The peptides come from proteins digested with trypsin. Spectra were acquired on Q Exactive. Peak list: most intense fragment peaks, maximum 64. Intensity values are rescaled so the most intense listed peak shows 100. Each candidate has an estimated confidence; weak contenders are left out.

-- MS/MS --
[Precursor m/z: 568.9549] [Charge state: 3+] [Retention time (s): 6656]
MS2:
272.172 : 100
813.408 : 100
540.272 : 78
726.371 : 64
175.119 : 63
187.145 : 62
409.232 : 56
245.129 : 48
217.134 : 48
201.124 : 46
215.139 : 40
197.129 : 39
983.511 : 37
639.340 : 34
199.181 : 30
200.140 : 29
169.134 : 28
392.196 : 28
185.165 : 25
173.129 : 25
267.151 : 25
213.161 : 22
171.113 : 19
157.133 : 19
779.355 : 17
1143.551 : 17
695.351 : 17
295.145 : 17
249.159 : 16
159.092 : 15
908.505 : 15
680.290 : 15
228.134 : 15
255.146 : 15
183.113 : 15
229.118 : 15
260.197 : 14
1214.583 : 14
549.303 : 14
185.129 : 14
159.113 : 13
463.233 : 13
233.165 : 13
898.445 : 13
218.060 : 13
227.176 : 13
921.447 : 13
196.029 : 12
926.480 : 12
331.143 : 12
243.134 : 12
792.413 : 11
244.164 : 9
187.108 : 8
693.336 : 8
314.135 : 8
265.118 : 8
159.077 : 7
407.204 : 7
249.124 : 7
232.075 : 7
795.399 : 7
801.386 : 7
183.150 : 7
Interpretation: VPFFAC(cam)GLSSVMHPR (0.99)
Calculated mass: 1703.8276 Da
Precursor error: +8.9 ppm
Explained intensity: 67%
Backbone bonds with an ion: 12 of 14
Neutral mass: 1703.843 Da
What each peak is: 159.113 (internal-SV-CO); 169.134 (a2); 171.113 (internal-GL); 173.129 (internal-LS-CO); 175.119 (y1); 183.113 (internal-LS-H2O); 187.108 (internal-SV); 197.129 (b2); 201.124 (internal-LS); 217.134 (internal-PF-CO); 218.060 (internal-C(cam)G); 232.075 (internal-AC(cam)); 245.129 (internal-PF); 255.146 (y2-NH3); 267.151 (internal-FF-CO); 272.172 (y2); 295.145 (internal-FF); 331.143 (internal-C(cam)GL); 392.196 (internal-PFF); 407.204 (y7 2+); 409.232 (y3); 463.233 (internal-PFFA); 540.272 (y4); 639.340 (y5); 680.290 (internal-PFFAC(cam)G); 726.371 (y6); 779.355 (b7); 795.399 (y7-H2O); 813.408 (y7); 926.480 (y8); 983.511 (y9); 1143.551 (y10); 1214.583 (y11)